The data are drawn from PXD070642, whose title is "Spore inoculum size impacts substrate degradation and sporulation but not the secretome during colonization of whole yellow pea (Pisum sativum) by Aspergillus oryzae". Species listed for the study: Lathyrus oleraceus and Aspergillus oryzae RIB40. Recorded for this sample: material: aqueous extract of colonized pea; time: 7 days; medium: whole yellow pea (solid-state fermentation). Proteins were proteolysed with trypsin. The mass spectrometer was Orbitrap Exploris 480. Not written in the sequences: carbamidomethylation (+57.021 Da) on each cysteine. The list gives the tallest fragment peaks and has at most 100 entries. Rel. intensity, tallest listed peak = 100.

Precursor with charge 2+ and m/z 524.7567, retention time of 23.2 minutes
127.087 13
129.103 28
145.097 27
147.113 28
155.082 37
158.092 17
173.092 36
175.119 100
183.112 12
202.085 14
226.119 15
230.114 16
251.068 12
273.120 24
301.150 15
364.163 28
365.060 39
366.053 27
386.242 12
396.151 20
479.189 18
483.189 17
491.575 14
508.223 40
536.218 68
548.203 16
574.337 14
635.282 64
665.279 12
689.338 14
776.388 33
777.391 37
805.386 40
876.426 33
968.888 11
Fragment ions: y1-H2O 129.103 | a2 145.097 | y1 147.113 | b2-H2O 155.082 | b2 173.092 | b3-H2O 226.119 | internal TAG 230.114 | b4 301.150 | y3 364.163 | y4 479.189 | y5 536.218 | y6 635.282 | y8 805.386 | y9 876.426
Best hit: ATAGLVGN[+0.9840]GCK
Confidence: firm
Chemical formula: C42H73N13O16S | Share of listed intensity explained: 48% | Taxon: Aspergillus oryzae